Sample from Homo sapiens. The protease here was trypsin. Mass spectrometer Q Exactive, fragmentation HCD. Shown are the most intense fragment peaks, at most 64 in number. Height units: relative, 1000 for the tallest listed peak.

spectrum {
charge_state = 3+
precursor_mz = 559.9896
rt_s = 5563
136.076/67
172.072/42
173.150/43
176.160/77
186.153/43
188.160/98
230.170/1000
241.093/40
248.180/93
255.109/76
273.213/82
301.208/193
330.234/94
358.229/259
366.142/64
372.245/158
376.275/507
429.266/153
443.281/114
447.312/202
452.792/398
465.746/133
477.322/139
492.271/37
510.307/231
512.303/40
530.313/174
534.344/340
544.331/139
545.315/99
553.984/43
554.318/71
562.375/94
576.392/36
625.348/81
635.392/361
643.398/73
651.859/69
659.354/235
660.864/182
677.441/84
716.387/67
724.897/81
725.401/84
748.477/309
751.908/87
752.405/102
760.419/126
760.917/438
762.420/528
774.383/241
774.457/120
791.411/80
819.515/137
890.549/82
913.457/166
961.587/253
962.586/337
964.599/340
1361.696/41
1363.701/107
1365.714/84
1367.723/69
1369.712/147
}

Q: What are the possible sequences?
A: [TMT6plex]-QATEDRLTSAK[TMT6plex]
Assignment confidence: confident

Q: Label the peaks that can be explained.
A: 376.28 -> y(1), 447.31 -> y(2), 534.34 -> y(3), 635.39 -> y(4), 748.48 -> y(5), 452.79 -> y(6)(2+), 510.31 -> y(7)(2+), 625.35 -> y(9)(2+), 660.86 -> y(10)(2+), 358.23 -> b(1), 429.27 -> b(2), 530.31 -> b(3), 659.35 -> b(4), 774.38 -> b(5), 465.75 -> b(6)(2+), 512.30 -> b(3)-H2O, 913.46 -> b(6)-NH3, 330.23 -> a(1), 553.98 -> precursor-H2O(3+), 554.32 -> precursor-NH3(3+), 230.17 -> whole tag

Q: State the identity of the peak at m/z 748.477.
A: The peak at m/z 748.477 is y(5): the last 5 residues (LTSAK), charge 1+.

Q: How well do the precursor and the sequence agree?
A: Using the theoretical m/z of 559.9894, one obtains an error of +0.4 ppm.